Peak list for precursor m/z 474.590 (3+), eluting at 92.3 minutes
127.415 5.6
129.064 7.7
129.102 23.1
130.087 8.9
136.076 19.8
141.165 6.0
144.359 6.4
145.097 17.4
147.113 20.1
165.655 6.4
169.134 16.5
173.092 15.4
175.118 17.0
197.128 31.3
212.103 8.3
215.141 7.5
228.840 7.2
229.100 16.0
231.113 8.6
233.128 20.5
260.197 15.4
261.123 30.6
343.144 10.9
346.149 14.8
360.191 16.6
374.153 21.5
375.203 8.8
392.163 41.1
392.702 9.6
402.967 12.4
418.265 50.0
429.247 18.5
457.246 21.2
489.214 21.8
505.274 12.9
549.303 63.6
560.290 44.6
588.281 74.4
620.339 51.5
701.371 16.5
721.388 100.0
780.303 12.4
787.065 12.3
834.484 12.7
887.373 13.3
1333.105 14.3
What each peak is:
129.102 y1-H2O
130.087 y1-NH3
136.076 Imm-Y
145.097 int(TA-CO)
147.113 y1
169.134 int(PV-CO)
173.092 int(TA)
197.128 int(PV)
215.141 int(IT)
229.100 b2
233.128 int(PY-CO)
260.197 y2
261.123 int(PY)
360.191 int(YPV)
374.153 b3-H2O
392.163 b3
418.265 y4
457.246 int(PYPV)
489.214 b4
549.303 y5
560.290 a5
588.281 b5
620.339 y6
701.371 b6
721.388 y7
834.484 y8
Sequences that fit:
* MPYPVITAMGTLK, secure, 99%
Mods: none | Elemental formula: C65H108N14O17S2 | Calculated mass: 1420.7458 Da | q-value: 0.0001 | Precursor neutral mass: 1420.748 Da

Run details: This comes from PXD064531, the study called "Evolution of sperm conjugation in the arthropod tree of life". Sample conditions: organism: Cuerna striata; material: spermatostyles (pooled from several males); extract: SDS-PAGE gel slice, in-gel tryptic digest; fraction: gel slice 3. The proteins underwent trypsin digestion. For these measurements the instrument was Orbitrap Fusion Lumos.